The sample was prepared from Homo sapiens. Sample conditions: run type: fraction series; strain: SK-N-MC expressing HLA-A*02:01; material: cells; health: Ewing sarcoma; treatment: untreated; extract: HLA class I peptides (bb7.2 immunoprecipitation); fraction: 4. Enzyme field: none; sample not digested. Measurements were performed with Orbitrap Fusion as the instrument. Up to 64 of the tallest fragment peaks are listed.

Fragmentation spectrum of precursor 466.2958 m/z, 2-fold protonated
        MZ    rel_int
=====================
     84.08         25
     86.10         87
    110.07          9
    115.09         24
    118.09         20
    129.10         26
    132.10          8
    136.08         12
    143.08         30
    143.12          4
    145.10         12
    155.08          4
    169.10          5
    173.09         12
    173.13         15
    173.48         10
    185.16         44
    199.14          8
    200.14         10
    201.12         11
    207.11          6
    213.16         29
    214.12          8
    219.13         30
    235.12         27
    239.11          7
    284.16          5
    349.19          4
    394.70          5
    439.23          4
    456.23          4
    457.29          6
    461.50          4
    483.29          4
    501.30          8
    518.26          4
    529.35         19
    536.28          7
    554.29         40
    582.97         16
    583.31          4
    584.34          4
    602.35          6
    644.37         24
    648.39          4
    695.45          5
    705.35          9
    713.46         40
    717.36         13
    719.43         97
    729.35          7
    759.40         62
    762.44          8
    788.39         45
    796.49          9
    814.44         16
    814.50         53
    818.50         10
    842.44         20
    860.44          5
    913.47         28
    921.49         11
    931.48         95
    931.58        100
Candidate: IVAKTTVTV
Certainty: almost certain, 99%
Mods: none; Monoisotopic mass: 930.5750 Da; Explained intensity: 44%; Backbone bonds with an ion: 5 of 8; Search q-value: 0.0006; Organism: Homo sapiens; Measured neutral mass: 930.577 Da
Fragment ions: imm. K-NH3 (84.08), imm. L/I (86.10), y1 (118.09), a2 (185.16), y2-H2O (201.12), b2 (213.16), y2 (219.13), parent-H2O 2+ (457.29), y6 (648.39), b7-H2O (695.45), b7 (713.46), y7 (719.43), b8-H2O (796.49), b8 (814.50), y8 (818.50), parent (931.58)
Likely also present: AAAYPHTSL [z=2] - y1 (132.10), b2 (143.08), b3 (214.12), y5 (554.29), y6 (717.36), y7 (788.39)